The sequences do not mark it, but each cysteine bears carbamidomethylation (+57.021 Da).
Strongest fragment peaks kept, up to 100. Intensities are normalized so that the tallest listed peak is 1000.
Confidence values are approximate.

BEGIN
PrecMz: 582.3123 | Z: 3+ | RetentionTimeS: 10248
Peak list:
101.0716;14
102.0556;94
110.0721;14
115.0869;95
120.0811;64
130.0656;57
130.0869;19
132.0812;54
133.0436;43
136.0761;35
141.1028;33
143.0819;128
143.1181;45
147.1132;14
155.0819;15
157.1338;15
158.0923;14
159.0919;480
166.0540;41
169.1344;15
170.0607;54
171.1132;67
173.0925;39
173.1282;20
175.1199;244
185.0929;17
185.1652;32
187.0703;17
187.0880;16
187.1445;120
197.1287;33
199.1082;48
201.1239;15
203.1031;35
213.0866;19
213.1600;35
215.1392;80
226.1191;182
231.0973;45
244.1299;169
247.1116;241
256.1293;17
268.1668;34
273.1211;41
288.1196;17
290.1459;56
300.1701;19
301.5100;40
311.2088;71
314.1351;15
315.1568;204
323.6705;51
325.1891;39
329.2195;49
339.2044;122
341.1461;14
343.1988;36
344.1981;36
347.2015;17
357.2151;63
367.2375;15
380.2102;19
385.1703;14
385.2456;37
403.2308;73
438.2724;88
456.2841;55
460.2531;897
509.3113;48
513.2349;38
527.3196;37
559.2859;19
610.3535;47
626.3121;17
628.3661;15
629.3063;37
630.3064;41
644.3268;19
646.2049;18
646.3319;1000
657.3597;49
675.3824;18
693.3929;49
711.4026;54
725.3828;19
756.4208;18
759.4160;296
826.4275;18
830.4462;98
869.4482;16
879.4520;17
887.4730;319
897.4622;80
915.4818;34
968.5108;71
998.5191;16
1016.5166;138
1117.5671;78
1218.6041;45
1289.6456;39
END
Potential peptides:
- AATIVATTEGALWGLDR | 0.99
Molecular formula: C77H125N21O25; Calculated monoisotopic mass: 1743.9155 Da; Error: -0.3 ppm; Share of listed intensity explained: 81%; Taxon: Gallus gallus
Fragment matches: 175.1199 [y1 +R] | 290.1459 [y2 +D] | 403.2308 [y3 +L] | 460.2531 [y4 +G] | 646.3319 [y5 +W] | 323.6705 [y5^2] | 759.4160 [y6 +L] | 380.2102 [y6^2] | 830.4462 [y7 +A] | 887.4730 [y8 +G] | 1016.5166 [y9 +E] | 1117.5671 [y10 +T] | 559.2859 [y10^2] | 1218.6041 [y11 +T] | 1289.6456 [y12 +A] | 143.0819 [b2 +AA] | 244.1299 [b3 +T] | 357.2151 [b4 +I] | 456.2841 [b5 +V] | 527.3196 [b6 +A] | 628.3661 [b7 +T] | 915.4818 [b10 +TEG] | 158.0923 [y1-NH3] | 273.1211 [y2-NH3] | 629.3063 [y5-NH3] | 315.1568 [y5-NH3^2] | 998.5191 [y9-H2O] | 226.1191 [b3-H2O] | 339.2044 [b4-H2O] | 438.2724 [b5-H2O] | 509.3113 [b6-H2O] | 610.3535 [b7-H2O] | 711.4026 [b8-H2O] | 897.4622 [b10-H2O] | 968.5108 [b11-H2O] | 115.0869 [a2] | 329.2195 [a4] | 143.1181 [internal-VA-CO] | 155.0819 [internal-AT-H2O] | 171.1132 [internal-VA] | 173.0925 [internal-AT] | 185.0929 [internal-TT-H2O] | 185.1652 [internal-IV-CO] | 187.0703 [internal-EG] | 187.1445 [internal-TI-CO] | 197.1287 [internal-TI-H2O] | 203.1031 [internal-TT] | 213.0866 [internal-TE-H2O] | 213.1600 [internal-IV] | 215.1392 [internal-TI] | 231.0973 [internal-TE] | 288.1196 [internal-TEG] | 300.1701 [internal-LW] | 385.2456 [internal-ATIV] | 102.0556 [immonium E] | 159.0919 [immonium W]

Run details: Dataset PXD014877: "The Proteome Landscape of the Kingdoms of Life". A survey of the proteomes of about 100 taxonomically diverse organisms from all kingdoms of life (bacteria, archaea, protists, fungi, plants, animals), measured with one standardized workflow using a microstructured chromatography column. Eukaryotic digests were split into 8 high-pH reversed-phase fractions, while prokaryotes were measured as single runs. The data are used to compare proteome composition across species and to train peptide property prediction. Sample details: organism: Gallus gallus; fraction: high-pH fraction 7. Digestion of the proteins employed trypsin. Tandem mass spectra were obtained on Q Exactive by means of HCD fragmentation.